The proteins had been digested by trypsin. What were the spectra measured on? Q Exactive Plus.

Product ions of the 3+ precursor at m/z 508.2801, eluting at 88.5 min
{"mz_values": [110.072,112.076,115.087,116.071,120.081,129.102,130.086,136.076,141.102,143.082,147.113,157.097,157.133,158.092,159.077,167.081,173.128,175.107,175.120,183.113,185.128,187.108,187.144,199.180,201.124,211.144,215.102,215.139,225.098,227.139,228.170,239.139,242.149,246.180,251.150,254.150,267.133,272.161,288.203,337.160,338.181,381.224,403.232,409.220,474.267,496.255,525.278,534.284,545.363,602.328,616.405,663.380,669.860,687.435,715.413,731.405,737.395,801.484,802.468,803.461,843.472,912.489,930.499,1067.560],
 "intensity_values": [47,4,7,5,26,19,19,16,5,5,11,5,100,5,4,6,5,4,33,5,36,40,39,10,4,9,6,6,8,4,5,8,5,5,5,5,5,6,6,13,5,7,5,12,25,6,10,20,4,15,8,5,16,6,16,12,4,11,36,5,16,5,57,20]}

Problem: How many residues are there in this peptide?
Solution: Length: 14 residues.

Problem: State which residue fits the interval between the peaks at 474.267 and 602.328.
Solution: The residue matching the gap of 128.061 is glutamine (Q), residue mass 128.059.

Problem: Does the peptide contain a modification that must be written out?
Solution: No, none.

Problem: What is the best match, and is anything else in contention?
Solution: ALASIHSQLQGLER
How sure: 0.90
Other possibilities: none close

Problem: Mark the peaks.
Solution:
110.072,Imm-H
157.133,a2
158.092,y1-NH3
159.077,internal AS
173.128,internal SI-CO
175.120,y1
183.113,internal SI-H2O
185.128,b2
201.124,internal SI
225.098,internal HS
228.170,a3
242.149,internal QL
251.150,internal IH
254.150,internal LAS-H2O
272.161,internal LAS
338.181,internal SIH
409.220,internal ASIH
474.267,y4
525.278,y9-H2O++
534.284,y9++
602.328,y5
669.860,y12++
715.413,y6
843.472,y7
912.489,y8-H2O
930.499,y8
1067.560,y9

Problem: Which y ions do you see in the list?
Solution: y1, y4, y5, y6, y7, y8, y9 and y12.

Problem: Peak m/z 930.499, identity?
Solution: Assignment for m/z 930.499: y8, i.e. the last 8 residues (SQLQGLER), charge 1+.

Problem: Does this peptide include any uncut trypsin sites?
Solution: No, none.

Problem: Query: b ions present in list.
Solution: b2.